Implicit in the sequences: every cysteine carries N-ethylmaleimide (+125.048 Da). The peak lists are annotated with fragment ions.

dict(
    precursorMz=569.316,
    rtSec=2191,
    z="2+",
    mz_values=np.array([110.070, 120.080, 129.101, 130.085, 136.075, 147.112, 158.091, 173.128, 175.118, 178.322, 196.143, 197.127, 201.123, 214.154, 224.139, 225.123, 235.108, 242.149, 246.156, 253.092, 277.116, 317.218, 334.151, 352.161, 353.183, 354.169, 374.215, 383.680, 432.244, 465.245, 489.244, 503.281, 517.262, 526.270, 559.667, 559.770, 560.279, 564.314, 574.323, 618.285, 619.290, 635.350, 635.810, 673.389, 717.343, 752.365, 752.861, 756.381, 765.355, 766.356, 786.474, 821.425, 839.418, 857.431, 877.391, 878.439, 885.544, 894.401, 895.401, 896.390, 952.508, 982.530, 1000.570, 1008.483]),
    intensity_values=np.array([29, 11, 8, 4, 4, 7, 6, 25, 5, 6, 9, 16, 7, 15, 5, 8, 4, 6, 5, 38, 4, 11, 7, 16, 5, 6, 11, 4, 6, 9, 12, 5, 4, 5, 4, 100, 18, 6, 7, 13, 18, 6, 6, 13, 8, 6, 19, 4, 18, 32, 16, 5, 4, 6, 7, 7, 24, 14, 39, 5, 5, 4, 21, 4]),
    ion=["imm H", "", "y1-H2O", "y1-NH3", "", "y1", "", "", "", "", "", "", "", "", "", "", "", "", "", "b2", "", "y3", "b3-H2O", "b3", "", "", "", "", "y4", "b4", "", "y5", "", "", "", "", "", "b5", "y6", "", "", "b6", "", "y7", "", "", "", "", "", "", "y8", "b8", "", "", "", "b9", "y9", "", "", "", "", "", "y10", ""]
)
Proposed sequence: HDVIVAADGIK
Chance of being right: 99%
PTMs: none | Elemental formula: C50H84N14O16 | Theoretical neutral mass: 1136.6190 Da | Explained intensity: 32% | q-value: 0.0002
Probable co-eluting peptide: QLEFEDQAR/2 at m/z 568.27, with 175.118: y1, 242.149: b2, 246.156: y2, 374.215: y3, 489.244: y4, 618.285: y5, 765.355: y6

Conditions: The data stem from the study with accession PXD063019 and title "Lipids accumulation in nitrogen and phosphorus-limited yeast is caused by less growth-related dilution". The study covers Yarrowia lipolytica and Rhodotorula toruloides. Recorded for this sample: strain: IFO0880; material: cells; method: label-free data-dependent acquisition, Orbitrap Fusion Lumos. Enzyme used for proteolysis: trypsin. The data were collected using HCD fragmentation.